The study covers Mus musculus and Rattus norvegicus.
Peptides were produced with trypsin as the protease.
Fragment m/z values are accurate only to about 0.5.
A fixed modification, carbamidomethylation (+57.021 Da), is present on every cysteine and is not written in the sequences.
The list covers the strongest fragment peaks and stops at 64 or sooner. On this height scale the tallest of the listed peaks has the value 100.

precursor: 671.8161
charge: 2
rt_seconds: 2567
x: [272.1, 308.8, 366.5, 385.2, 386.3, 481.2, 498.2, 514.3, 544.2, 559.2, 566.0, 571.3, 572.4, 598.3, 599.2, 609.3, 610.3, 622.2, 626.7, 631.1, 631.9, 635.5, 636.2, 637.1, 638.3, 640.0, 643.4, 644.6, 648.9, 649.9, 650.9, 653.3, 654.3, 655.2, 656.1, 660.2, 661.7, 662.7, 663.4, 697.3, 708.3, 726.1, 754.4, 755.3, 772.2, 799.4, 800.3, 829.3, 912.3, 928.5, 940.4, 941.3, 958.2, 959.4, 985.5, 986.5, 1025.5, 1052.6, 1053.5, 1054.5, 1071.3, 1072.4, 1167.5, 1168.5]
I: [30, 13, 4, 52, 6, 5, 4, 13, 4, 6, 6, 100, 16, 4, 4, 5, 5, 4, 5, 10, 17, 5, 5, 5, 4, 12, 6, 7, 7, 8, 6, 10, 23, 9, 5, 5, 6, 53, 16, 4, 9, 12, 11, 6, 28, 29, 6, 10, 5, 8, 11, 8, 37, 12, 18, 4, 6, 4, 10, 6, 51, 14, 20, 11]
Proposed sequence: GGS(fo)QGEEVGELPR [uncertain]; (fo)-GGSQGEEVGELPR [outside chance]
Measured neutral mass: 1341.618 Da
What each peak is for the first candidate: 272.1 = y2, 385.2 = y3, 386.3 = y3 13C, 514.3 = y4, 544.2 = b6, 571.3 = y5, 572.4 = y5 13C, 643.4 = y12 2+, 653.3 = y6-NH3, 662.7 = precursor-H2O 2+, 754.4 = b8-H2O, 772.2 = b8, 799.4 = y7, 800.3 = y7 13C, 829.3 = b9, 928.5 = y8, 940.4 = b10-H2O, 958.2 = b10, 959.4 = b10 13C, 985.5 = y9, 986.5 = y9 13C, 1053.5 = b11-H2O, 1071.3 = b11, 1072.4 = b11 13C